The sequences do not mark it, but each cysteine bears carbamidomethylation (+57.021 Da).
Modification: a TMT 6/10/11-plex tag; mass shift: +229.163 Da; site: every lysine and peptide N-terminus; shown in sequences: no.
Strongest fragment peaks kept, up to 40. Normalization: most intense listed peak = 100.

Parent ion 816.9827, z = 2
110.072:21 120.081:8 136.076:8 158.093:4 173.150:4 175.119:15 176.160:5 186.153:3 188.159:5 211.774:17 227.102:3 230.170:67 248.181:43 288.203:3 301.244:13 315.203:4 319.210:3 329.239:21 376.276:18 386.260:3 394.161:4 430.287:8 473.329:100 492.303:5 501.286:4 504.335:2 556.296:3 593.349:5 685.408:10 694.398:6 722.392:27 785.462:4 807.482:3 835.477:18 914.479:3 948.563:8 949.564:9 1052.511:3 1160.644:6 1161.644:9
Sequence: VTYEIIPDPK
Estimated probability: 0.99
Mods: only the fixed ones
Precursor mass error: -1.9 ppm
Explained intensity: 65%
Bond coverage: 8 of 9
Stretches of unproven order: P7-D8
Peak annotations: Y immonium (136.076), tag ion (230.170), a1 (301.244), b1 (329.239), y1 (376.276), TYE internal (394.161), b2 (430.287), y2 (473.329), b3 (593.349), y4 (685.408), a4 (694.398), b4 (722.392), a5 (807.482), b5 (835.477), b6 (948.563), b6 isotope (949.564), b8 (1160.644)

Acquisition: Organism of origin: Synechococcus elongatus PCC 7942 = FACHB-805. Sample details: strain: PCC 7942; method: TMT labelling, nanoLC-MS/MS Q Exactive HF-X, HCD DDA; mixed conditions: uninduced, 2 h induced, 4 h induced degron system (3 replicates each). Enzymatic digestion was performed using trypsin.